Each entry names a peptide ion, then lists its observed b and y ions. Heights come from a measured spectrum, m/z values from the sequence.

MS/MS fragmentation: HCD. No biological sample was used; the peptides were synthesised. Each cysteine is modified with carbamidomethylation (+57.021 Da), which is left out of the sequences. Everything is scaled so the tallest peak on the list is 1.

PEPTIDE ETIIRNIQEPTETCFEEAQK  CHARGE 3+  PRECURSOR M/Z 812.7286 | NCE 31
147.113 (0.149) [y1]
231.098 (0.175) [b2]
275.171 (0.078) [y2]
344.182 (0.069) [b3]
346.208 (0.219) [y3]
420.751 (0.030) [b7++]
456.200 (0.035) [y7++]
475.251 (0.187) [y4]
484.780 (0.043) [b8++]
506.724 (0.025) [y8++]
549.301 (0.049) [b9++]
604.294 (0.229) [y5]
613.367 (0.059) [b5]
670.295 (0.468) [y11++]
727.410 (0.139) [b6]
751.362 (0.346) [y6]
840.494 (0.321) [b7]
911.393 (0.334) [y7]
912.409 (0.145) [y15++]
968.552 (0.497) [b8]
990.460 (0.093) [y16++]
1012.440 (0.527) [y8]
1047.002 (0.099) [y17++]
1097.595 (1.000) [b9]
1103.544 (0.084) [y18++]
1141.483 (0.271) [y9]
1242.531 (0.182) [y10]
1339.583 (0.520) [y11]
1424.738 (0.047) [b12]
1468.626 (0.076) [y12]

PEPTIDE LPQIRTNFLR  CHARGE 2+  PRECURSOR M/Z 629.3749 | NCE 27
175.119 (1.000) [y1]
211.144 (0.084) [b2]
339.203 (0.063) [b3]
452.287 (0.034) [b4]
460.277 (0.042) [y7++]
485.777 (0.071) [b8++]
524.307 (0.103) [y8++]
549.314 (0.034) [y4]
572.833 (0.178) [y9++]
650.362 (0.161) [y5]
823.478 (0.087) [b7]
970.547 (0.099) [b8]
1083.631 (0.519) [b9]

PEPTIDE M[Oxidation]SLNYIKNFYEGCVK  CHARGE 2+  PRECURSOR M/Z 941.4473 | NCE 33
147.113 (0.284) [y1]
235.075 (0.717) [b2]
246.181 (0.320) [y2]
348.159 (0.473) [b3]
406.212 (0.194) [y3]
462.202 (0.363) [b4]
463.233 (0.778) [y4]
592.276 (0.392) [y5]
625.265 (0.438) [b5]
738.349 (0.164) [b6]
755.339 (0.514) [y6]
767.872 (0.176) [y12++]
824.414 (0.155) [y13++]
867.930 (0.126) [y14++]
902.408 (0.443) [y7]
1016.451 (0.853) [y8]
1144.546 (1.000) [y9]
1257.630 (0.625) [y10]
1420.693 (0.394) [y11]
1534.736 (0.252) [y12]

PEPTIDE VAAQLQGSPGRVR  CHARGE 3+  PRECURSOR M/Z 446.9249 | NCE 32
171.113 (0.248) [b2]
175.119 (0.093) [y1]
242.150 (0.058) [b3]
274.187 (0.010) [y2]
292.685 (0.015) [y5++]
336.201 (0.012) [y6++]
364.712 (0.106) [y7++]
370.208 (0.015) [b4]
428.741 (0.207) [y8++]
485.283 (0.428) [y9++]
549.312 (0.264) [y10++]
584.363 (0.036) [y5]
584.831 (1.000) [y11++]
620.349 (0.802) [y12++]
728.416 (0.064) [y7]
856.475 (0.019) [y8]
969.559 (0.009) [y9]

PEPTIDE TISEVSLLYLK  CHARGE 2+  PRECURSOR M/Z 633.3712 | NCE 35
147.113 (0.608) [y1]
215.139 (0.911) [b2]
260.197 (0.316) [y2]
302.171 (0.079) [b3]
423.260 (0.435) [y3]
431.214 (0.056) [b4]
530.282 (0.064) [b5]
536.344 (0.165) [y4]
649.428 (0.073) [y5]
736.460 (0.321) [y6]
835.529 (0.225) [y7]
964.571 (0.132) [y8]
1051.603 (1.000) [y9]

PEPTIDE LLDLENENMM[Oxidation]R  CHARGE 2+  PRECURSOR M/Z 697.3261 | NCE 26
175.119 (0.120) [y1]
227.175 (0.409) [b2]
322.154 (0.054) [y2]
342.202 (0.767) [b3]
453.195 (0.068) [y3]
455.286 (0.085) [b4]
470.187 (0.030) [y7++]
526.729 (0.072) [y8++]
567.238 (0.239) [y4]
584.242 (0.069) [y9++]
584.329 (0.102) [b5]
640.784 (0.102) [y10++]
696.280 (0.203) [y5]
698.372 (0.033) [b6]
810.323 (0.636) [y6]
827.415 (0.030) [b7]
939.366 (0.670) [y7]
941.457 (0.016) [b8]
1052.450 (0.313) [y8]
1072.498 (0.014) [b9]
1167.477 (1.000) [y9]
1280.561 (0.057) [y10]